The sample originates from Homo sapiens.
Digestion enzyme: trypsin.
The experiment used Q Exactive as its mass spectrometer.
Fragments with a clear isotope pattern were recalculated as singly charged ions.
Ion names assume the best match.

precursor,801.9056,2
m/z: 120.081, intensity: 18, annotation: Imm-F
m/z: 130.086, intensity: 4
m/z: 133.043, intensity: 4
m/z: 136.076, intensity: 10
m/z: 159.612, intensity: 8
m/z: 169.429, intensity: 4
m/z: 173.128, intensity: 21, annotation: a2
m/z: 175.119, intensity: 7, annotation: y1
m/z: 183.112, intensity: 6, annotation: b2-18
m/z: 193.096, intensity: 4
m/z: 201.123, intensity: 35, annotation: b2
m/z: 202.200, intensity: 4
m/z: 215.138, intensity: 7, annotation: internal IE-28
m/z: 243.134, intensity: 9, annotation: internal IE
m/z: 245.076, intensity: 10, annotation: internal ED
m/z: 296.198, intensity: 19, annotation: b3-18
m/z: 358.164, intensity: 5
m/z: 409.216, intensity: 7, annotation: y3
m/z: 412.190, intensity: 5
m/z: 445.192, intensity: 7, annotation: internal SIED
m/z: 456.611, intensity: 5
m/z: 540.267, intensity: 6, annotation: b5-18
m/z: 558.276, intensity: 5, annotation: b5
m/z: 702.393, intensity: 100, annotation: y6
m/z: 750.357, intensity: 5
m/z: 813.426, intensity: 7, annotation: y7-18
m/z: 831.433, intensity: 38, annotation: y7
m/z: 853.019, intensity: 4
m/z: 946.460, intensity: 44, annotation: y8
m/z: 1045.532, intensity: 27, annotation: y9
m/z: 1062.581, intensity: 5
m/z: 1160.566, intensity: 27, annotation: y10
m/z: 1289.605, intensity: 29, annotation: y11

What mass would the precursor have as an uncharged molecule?
Applying (m/z − 1.00728) × 2 yields 1601.797 Da.

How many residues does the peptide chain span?
14 residues long.

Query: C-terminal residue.
Arginine (R).

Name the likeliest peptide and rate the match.
- ISIEDVDEPPVFSR, 0.99